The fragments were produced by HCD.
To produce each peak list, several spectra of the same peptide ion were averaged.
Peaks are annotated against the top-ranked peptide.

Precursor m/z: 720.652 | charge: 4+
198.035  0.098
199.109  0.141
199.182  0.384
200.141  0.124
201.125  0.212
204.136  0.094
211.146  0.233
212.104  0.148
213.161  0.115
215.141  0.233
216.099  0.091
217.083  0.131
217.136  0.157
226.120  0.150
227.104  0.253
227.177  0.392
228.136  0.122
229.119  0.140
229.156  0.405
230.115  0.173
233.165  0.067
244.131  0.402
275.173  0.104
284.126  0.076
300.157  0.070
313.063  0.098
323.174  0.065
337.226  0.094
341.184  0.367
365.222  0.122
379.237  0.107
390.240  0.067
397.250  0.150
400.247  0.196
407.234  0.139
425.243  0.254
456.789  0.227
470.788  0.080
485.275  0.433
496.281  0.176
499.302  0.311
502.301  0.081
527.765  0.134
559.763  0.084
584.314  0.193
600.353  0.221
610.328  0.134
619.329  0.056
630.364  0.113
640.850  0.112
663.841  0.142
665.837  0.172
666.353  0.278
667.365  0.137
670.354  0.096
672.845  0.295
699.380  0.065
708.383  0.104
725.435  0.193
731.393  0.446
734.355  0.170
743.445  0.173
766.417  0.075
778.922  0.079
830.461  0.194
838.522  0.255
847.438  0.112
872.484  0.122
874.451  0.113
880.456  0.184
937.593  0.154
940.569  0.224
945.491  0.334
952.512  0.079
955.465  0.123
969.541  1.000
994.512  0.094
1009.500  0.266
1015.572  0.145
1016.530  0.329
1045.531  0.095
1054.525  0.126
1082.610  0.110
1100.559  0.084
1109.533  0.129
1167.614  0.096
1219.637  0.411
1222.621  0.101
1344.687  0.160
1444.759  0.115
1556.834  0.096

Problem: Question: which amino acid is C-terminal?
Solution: K (lysine).

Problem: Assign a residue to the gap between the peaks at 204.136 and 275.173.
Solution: The difference is 71.037, which corresponds to alanine (A), residue mass 71.037.

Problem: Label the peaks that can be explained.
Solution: 199.182 is a2; 204.136 is y2; 227.177 is b2; 275.173 is y3; 390.240 is b3; 485.275 is y9²⁺; 502.301 is y5; 630.364 is y6; 663.841 is b11-H2O²⁺; 672.845 is b11²⁺; 743.445 is y7; 778.922 is b13²⁺; 872.484 is y8; 952.512 is y9-NH3; 969.541 is y9; 1344.687 is b11; 1556.834 is b13

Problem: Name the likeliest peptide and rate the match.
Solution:
* ILYPQDREISEVLLQLPELQNIAGK [0.99]

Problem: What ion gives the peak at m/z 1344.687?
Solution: m/z 1344.687: b11, the first 11 residues (ILYPQDREISE), charge 1+.

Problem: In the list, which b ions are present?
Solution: b2, b3, b11 and b13.